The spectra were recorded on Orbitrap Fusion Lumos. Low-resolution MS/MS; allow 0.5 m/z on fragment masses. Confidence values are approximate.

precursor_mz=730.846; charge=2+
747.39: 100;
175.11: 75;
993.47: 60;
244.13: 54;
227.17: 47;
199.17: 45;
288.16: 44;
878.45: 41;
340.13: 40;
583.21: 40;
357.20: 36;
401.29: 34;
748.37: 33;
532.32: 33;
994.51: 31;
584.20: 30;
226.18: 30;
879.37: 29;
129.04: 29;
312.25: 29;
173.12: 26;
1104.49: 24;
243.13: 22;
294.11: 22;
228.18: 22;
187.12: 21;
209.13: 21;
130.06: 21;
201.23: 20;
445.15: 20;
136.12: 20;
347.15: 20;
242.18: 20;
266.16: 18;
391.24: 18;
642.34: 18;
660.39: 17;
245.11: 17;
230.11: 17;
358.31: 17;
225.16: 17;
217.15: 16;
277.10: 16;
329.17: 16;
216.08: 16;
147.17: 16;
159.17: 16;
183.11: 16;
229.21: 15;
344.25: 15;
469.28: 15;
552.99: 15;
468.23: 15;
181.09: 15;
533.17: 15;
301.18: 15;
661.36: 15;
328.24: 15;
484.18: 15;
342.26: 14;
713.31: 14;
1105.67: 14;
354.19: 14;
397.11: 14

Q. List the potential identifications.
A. [-17.0265]-QDLQDMSQMILR - confident, 99%

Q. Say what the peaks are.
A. 175.11 y1; 199.17 a2; 209.13 b2-H2O; 227.17 b2; 288.16 y2; 340.13 b3; 401.29 y3; 468.23 b4; 532.32 y4; 533.17 y4 isotope; 583.21 b5; 642.34 y5-H2O; 660.39 y5; 747.39 y6; 748.37 y6 isotope; 878.45 y7; 879.37 y7 isotope; 993.47 y8; 994.51 y8 isotope; 1104.49 y9-NH3; 1105.67 y9-NH3 isotope

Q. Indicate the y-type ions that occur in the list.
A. y1, y2, y3, y4, y5, y6, y7 and y8.

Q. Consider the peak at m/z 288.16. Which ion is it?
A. m/z 288.16 is y2: the last 2 residues (LR), charge 1+.

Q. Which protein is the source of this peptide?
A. Protein-arginine deiminase type-2 (Padi2, Q08642), residues 184 to 195.

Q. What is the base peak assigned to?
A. Identity of m/z 747.39: y6 - the last 6 residues (SQMILR), charge 1+.